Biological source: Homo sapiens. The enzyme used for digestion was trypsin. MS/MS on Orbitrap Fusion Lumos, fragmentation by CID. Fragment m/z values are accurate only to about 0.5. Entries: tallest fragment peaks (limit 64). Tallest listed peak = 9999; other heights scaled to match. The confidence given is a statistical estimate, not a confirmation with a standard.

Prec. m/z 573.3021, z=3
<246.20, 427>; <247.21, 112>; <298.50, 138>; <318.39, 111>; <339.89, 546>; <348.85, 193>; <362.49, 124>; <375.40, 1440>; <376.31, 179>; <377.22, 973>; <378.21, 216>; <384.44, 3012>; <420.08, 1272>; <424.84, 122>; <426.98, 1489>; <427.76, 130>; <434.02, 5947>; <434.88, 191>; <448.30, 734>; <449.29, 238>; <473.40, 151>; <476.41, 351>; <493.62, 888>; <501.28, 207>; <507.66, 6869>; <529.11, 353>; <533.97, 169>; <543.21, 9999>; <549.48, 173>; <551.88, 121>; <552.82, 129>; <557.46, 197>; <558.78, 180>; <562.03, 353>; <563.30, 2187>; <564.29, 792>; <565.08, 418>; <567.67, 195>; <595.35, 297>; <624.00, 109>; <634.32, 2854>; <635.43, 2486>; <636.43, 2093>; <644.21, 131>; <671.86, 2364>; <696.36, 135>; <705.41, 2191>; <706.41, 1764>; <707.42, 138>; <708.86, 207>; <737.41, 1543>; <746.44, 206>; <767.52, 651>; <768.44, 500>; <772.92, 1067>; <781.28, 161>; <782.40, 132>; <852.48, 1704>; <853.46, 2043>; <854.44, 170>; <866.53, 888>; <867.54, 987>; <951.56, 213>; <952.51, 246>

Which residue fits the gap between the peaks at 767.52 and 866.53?
The distance between the peaks is 99.01, which fits the residue mass of valine (V), 99.07.

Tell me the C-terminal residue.
Arginine (R).

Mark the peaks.
- y2+ +AR, 246.20
- y3+ +M, 377.22
- y4+ +A, 448.30
- y5+ +D, 563.30
- y6+ +A, 634.32
- y7+ +A, 705.41
- y8+ +F, 852.48
- y8++, 426.98
- y9+ +V, 951.56
- y9++, 476.41
- b3+ +(+229.16)-HEV, 595.35
- b5+ +TA, 767.52
- b5++, 384.44
- b6+ +V, 866.53
- b6++, 434.02
- b7++ +F, 507.66
- b8++ +A, 543.21
- y3+ isotope, 378.21
- y4+ isotope, 449.29
- y5+ isotope, 564.29

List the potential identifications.
(+229.16)-HEVTAVFAADAMAR
Certainty: 99%
Close rivals: n/a